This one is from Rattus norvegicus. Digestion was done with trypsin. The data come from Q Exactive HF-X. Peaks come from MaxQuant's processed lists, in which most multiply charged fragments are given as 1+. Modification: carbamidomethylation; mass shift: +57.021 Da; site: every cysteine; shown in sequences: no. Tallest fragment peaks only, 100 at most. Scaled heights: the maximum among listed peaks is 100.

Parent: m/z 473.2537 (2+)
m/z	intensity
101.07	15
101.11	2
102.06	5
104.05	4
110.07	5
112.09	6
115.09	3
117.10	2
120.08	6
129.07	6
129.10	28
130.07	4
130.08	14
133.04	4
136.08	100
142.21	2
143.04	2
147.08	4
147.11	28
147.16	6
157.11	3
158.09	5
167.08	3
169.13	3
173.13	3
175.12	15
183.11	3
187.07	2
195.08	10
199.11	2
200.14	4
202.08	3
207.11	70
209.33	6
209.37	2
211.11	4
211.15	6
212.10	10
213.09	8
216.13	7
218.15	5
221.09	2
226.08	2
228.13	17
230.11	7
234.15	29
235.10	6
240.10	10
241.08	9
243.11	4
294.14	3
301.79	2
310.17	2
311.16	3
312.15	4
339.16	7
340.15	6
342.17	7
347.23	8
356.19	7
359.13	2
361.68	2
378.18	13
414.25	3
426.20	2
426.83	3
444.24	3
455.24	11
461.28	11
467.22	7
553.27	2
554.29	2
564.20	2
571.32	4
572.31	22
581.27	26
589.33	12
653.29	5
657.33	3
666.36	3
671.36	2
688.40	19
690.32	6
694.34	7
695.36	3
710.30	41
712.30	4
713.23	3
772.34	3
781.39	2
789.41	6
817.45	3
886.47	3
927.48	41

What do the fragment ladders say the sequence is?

Neutral precursor mass: 944.493 Da, from m/z 473.2537 at charge 2+.

In the y series, reading runs from the C-terminus and begins at water plus a proton (19.018):
y1 147.11: +128.09 = K
y2 234.15: +87.04 = S
y3 347.23: +113.08 = L/I
y4 461.28: +114.05 = N
y5 589.33: +128.05 = Q
y6 688.40: +99.07 = V
y7 817.45: +129.05 = E
Whole peptide (MH+) minus the last y ion: 128.05 = Q

Result: QEVQNLSK, 944.493 Da (calculated). Telling L from I takes more than these masses.

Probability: 99%
Peak assignments:
147.11: y1 +K
234.15: y2 +S
347.23: y3 +L
461.28: y4 +N
589.33: y5 +Q
688.40: y6 +V
817.45: y7 +E
129.10: y1-H2O
130.08: y1-NH3
216.13: y2-H2O
444.24: y4-NH3
571.32: y5-H2O
572.31: y5-NH3
671.36: y6-NH3
240.10: b2-H2O
241.08: b2-NH3
339.16: b3-H2O
340.15: b3-NH3
467.22: b4-H2O
581.27: b5-H2O
694.34: b6-H2O
781.39: b7-H2O
101.07: a1
230.11: a2
356.19: int(QNL)
101.11: imm(K)
102.06: imm(E)